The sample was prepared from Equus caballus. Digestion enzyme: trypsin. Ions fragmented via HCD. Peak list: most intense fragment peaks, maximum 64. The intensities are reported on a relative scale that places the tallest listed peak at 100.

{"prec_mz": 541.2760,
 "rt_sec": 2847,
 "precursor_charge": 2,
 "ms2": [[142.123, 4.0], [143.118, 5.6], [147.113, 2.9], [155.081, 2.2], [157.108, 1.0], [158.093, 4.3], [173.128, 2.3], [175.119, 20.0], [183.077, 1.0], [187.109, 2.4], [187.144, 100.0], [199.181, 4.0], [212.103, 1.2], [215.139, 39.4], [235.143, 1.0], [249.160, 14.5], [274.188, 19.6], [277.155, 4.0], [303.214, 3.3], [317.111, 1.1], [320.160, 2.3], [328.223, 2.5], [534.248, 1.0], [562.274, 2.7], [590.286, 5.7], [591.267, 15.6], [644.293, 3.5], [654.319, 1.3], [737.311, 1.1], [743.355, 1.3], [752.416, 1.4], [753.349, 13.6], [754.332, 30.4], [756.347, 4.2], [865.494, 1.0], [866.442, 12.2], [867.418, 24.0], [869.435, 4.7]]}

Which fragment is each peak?
175.119 is y1 +R | 534.248 is y4 +NNM | 591.267 is y5 +G | 754.332 is y6 +Y | 867.418 is y7 +I | 215.139 is b2 +TL | 328.223 is b3 +I | 157.108 is y1-H2O | 158.093 is y1-NH3 | 737.311 is y6-NH3 | 187.144 is a2 | 249.160 is int(IY-CO) | 277.155 is int(IY)

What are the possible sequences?
  TLIYGNNMR, probability 0.99

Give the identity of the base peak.
That peak, m/z 187.144, is a2: the first 2 residues (TL), charge 1+, minus CO.

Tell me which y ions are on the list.
y1, y4, y5, y6 and y7.

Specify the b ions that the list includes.
b2 and b3.

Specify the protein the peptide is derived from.
Immmunoglobulin lambda light chain variable region (IGL, A0A0A1E6J8), residues 67 to 75.